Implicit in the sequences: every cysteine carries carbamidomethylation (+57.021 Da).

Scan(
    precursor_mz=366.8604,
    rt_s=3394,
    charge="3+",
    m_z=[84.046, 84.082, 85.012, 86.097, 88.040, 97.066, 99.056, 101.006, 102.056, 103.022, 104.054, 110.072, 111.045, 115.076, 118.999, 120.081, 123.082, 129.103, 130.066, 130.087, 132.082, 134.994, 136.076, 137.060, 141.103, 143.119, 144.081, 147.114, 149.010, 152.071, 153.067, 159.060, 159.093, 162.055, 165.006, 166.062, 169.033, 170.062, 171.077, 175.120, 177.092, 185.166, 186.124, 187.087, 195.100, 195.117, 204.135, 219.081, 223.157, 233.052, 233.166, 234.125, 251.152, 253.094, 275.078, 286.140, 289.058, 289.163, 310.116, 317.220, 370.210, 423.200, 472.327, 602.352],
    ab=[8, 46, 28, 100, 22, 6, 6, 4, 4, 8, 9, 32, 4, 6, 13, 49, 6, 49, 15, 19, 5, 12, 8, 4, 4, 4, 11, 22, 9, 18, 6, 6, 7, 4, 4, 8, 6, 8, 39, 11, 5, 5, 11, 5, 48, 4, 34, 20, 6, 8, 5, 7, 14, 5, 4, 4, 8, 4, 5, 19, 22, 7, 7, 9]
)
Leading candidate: DMLHDGLLGK
Reliability: firm, 99%
PTMs: none | Calculated monoisotopic mass: 1097.5539 Da | Precursor mass error: +4.9 ppm | Intensity explained: 48%
Labelled peaks:
K-NH3 immonium: 84.082
L/I immonium: 86.097
a1+: 88.040
M immonium: 104.054
H immonium: 110.072
y1-H2O+: 129.103
y1-NH3+: 130.087
y1+: 147.114
y2-H2O+: 186.124
y2+: 204.135
a2+: 219.081
internal-DGL: 286.140
internal-HDG: 310.116
y3+: 317.220
y7++: 370.210
internal-LHDG: 423.200
y6+: 602.352

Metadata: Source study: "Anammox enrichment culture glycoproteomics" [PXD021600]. The study's record names Candidatus Kuenenia stuttgartensis and Candidatus Brocadia sapporoensis. The sample: material: enrichment culture biomass. The proteins had been digested by trypsin. How were the spectra acquired? On Q Exactive, using HCD.